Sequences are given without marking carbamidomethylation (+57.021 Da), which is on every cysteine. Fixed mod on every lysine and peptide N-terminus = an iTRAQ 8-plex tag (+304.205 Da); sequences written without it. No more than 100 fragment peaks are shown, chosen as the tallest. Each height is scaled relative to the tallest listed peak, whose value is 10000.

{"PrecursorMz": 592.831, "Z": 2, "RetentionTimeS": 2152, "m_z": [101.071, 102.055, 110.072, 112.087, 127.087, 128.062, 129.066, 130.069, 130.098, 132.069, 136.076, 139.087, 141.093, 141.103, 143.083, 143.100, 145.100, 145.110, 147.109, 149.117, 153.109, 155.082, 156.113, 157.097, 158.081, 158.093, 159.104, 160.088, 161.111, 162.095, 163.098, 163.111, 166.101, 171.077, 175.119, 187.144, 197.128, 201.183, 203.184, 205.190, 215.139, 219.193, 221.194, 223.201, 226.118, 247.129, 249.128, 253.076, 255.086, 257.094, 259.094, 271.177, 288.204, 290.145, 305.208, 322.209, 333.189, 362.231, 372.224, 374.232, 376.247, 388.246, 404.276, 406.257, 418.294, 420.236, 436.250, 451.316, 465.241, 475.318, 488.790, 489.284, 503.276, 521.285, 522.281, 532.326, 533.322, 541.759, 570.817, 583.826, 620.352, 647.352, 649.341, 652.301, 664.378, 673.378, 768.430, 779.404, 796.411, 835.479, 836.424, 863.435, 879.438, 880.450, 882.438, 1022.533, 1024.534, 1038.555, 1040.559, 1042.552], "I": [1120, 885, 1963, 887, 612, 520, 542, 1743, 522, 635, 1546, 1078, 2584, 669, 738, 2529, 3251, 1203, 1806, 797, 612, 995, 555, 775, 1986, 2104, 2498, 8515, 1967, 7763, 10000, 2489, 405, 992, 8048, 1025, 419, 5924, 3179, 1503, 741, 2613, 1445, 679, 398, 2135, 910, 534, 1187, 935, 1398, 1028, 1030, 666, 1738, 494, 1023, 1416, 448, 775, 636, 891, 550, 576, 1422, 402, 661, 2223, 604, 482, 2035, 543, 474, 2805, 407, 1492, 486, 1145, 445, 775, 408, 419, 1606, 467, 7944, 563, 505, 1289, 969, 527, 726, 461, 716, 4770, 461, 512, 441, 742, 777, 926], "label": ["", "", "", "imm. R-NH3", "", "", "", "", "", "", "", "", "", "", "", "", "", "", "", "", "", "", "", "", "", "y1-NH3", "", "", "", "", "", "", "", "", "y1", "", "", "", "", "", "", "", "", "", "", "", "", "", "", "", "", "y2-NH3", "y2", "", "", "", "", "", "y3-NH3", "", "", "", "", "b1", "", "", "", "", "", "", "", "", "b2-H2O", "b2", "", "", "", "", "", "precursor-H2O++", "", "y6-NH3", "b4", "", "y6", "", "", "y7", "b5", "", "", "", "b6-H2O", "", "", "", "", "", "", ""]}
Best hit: TDAGFTLR
Estimated confidence: firm
Other contenders: none found
Molecular formula: C45[13C]7H85N14[15N]O16; Calculated monoisotopic mass: 1183.6504 Da; Matched intensity: 20%; Bond coverage: 6 of 7; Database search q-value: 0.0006; Source protein: Vinculin (VCL, P18206); Order not shown by the fragments: A3-G4

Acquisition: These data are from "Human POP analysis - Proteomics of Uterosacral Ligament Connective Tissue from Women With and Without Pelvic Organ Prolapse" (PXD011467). Sample source (organism): Homo sapiens. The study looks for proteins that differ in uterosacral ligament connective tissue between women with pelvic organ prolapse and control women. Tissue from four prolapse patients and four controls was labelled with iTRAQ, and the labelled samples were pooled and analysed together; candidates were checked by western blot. Experimental condition: material: uterosacral ligament connective tissue. The protease used was trypsin. Instrument for these spectra: Q Exactive.